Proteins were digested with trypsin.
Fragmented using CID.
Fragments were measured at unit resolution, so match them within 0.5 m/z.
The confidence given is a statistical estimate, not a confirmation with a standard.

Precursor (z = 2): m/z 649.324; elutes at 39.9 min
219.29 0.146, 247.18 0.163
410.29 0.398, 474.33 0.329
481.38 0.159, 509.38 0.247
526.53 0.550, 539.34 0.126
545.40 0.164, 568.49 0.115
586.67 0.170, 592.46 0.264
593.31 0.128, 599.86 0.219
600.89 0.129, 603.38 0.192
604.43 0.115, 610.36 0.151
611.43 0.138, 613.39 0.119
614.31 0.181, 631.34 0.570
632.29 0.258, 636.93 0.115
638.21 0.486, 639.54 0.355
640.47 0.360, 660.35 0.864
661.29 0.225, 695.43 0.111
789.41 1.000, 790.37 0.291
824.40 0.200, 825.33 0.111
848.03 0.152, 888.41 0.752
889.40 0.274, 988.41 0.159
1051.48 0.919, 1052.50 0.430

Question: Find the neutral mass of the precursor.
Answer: 1296.633 Da, the result of (m/z minus 1.00728) times 2.

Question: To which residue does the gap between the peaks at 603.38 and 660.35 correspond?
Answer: That is a gap of 56.97, so it matches glycine (G) (residue mass 57.02).

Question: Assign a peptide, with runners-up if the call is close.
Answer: VFYVEGEGIER, confident, 99%

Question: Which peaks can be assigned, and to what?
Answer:
219.29  a2
247.18  b2
410.29  b3
474.33  y4
481.38  a4
509.38  b4
526.53  y9++
599.86  y10++
603.38  y5
610.36  a5
638.21  b5
640.47  precursor-H2O++
660.35  y6
661.29  y6 isotope
695.43  b6
789.41  y7
790.37  y7 isotope
824.40  b7
825.33  b7 isotope
888.41  y8
889.40  y8 isotope
1051.48  y9
1052.50  y9 isotope